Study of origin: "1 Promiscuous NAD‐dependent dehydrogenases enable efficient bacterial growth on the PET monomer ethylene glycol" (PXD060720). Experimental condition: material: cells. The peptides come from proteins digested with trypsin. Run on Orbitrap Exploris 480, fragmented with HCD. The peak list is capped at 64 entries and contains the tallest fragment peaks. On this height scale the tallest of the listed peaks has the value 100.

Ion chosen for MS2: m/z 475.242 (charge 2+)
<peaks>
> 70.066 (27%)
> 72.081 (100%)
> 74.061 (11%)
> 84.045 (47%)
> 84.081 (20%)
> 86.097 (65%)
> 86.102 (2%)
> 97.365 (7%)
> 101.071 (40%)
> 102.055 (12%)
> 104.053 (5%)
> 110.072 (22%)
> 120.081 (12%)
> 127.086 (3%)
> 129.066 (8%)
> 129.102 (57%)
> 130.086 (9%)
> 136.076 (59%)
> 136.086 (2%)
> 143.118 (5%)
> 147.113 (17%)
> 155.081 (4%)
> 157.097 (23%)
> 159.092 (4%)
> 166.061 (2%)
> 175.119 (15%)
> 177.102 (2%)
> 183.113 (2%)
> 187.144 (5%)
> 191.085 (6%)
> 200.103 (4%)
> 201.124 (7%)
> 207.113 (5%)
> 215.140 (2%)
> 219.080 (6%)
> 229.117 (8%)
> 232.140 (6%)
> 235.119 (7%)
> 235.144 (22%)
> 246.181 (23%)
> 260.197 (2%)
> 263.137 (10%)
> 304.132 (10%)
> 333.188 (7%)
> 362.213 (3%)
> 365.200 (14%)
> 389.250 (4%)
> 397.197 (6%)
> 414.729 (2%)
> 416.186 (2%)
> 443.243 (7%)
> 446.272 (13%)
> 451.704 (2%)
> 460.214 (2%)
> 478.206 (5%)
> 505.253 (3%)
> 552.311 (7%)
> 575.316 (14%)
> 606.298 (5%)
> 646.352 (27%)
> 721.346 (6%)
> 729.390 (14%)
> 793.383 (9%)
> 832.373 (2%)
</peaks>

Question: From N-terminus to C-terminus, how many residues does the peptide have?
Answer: Length: 9 residues.

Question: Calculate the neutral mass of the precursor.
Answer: Subtract 1.00728 from the m/z and multiply the result by 2: 948.469 Da.

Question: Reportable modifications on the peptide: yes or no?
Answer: Yes, modified as follows: oxidation on M3.

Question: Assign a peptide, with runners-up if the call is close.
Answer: {"GVM[Oxidation]AELTGR": 0.99}

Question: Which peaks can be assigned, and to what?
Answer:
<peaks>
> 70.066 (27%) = ?
> 72.081 (100%) = imm(V)
> 74.061 (11%) = imm(T)
> 84.045 (47%) = imm(E-H2O)
> 84.081 (20%) = ?
> 86.097 (65%) = imm(L/I)
> 86.102 (2%) = ?
> 97.365 (7%) = ?
> 101.071 (40%) = ?
> 102.055 (12%) = imm(E)
> 104.053 (5%) = imm(M)
> 110.072 (22%) = ?
> 120.081 (12%) = ?
> 127.086 (3%) = ?
> 129.066 (8%) = ?
> 129.102 (57%) = a2
> 130.086 (9%) = ?
> 136.076 (59%) = ?
> 136.086 (2%) = ?
> 143.118 (5%) = ?
> 147.113 (17%) = ?
> 155.081 (4%) = ?
> 157.097 (23%) = b2
> 159.092 (4%) = ?
> 166.061 (2%) = ?
> 175.119 (15%) = y1
> 177.102 (2%) = ?
> 183.113 (2%) = ?
> 187.144 (5%) = internal LT-CO
> 191.085 (6%) = internal M[Oxidation]A-CO
> 200.103 (4%) = ?
> 201.124 (7%) = ?
> 207.113 (5%) = ?
> 215.140 (2%) = internal LT
> 219.080 (6%) = internal M[Oxidation]A
> 229.117 (8%) = ?
> 232.140 (6%) = y2
> 235.119 (7%) = ?
> 235.144 (22%) = ?
> 246.181 (23%) = ?
> 260.197 (2%) = ?
> 263.137 (10%) = ?
> 304.132 (10%) = b3
> 333.188 (7%) = y3
> 362.213 (3%) = ?
> 365.200 (14%) = y7-CH4SO^2
> 389.250 (4%) = ?
> 397.197 (6%) = y7^2
> 414.729 (2%) = ?
> 416.186 (2%) = ?
> 443.243 (7%) = prec-CH4SO^2
> 446.272 (13%) = y4
> 451.704 (2%) = ?
> 460.214 (2%) = ?
> 478.206 (5%) = ?
> 505.253 (3%) = ?
> 552.311 (7%) = ?
> 575.316 (14%) = y5
> 606.298 (5%) = ?
> 646.352 (27%) = y6
> 721.346 (6%) = ?
> 729.390 (14%) = y7-CH4SO
> 793.383 (9%) = y7
> 832.373 (2%) = ?
</peaks>

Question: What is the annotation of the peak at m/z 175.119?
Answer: m/z 175.119 corresponds to y1, i.e. the last residue (R), charge 1+.

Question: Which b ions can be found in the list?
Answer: b2 and b3.

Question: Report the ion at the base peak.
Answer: The ion observed at m/z 72.081 is imm(V). It represents the immonium ion of valine.

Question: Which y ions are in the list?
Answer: y1, y2, y3, y4, y5, y6 and y7.